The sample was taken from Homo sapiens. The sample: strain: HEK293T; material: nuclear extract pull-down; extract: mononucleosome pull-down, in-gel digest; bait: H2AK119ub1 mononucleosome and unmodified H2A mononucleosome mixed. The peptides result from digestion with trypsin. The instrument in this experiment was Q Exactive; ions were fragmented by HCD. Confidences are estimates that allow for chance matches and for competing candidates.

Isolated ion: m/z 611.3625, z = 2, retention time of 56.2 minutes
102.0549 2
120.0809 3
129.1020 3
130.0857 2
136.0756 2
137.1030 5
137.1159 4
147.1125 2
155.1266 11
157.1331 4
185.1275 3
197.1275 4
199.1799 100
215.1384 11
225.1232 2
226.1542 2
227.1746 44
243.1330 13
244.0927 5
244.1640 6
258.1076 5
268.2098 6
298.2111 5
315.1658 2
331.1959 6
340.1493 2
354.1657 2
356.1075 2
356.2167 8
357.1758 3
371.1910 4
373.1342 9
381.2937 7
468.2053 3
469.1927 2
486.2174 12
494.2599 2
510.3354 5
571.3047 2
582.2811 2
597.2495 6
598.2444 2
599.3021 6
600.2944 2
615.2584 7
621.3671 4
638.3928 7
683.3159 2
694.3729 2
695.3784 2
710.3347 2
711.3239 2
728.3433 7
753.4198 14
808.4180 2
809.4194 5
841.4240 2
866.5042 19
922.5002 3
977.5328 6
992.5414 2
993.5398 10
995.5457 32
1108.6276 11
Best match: ILELDQELIK[+8.0142]
Conf.: 99%
Alternative assignments: none in contention
PTMs: a heavy SILAC label on K10
Precursor mass error: -0.3 ppm
Explained intensity: 74%
Bond coverage: 9 of 9
Source protein: DNA repair protein RAD50 (RAD50, Q92878)
Position in protein: 474-483
Taxon: Homo sapiens
Neutral mass: 1220.710 Da
Peak annotations:
ion	m/z
imm(E)	102.05
y1-H2O+	137.12
y1+	155.13
a2+	199.18
internal LE-CO	215.14
internal LE-H2O	225.12
b2+	227.17
internal LE	243.13
internal DQ	244.09
internal QE	258.11
y2+	268.21
b3+	356.22
internal LDQ	357.18
internal QEL	371.19
internal DQE	373.13
y3+	381.29
internal ELDQ	486.22
y4+	510.34
y5-NH3+	621.37
y5+	638.39
b6-H2O+	694.37
y6+	753.42
b7+	841.42
y7+	866.50
y8-H2O+	977.53
y8+	995.55
y9+	1108.63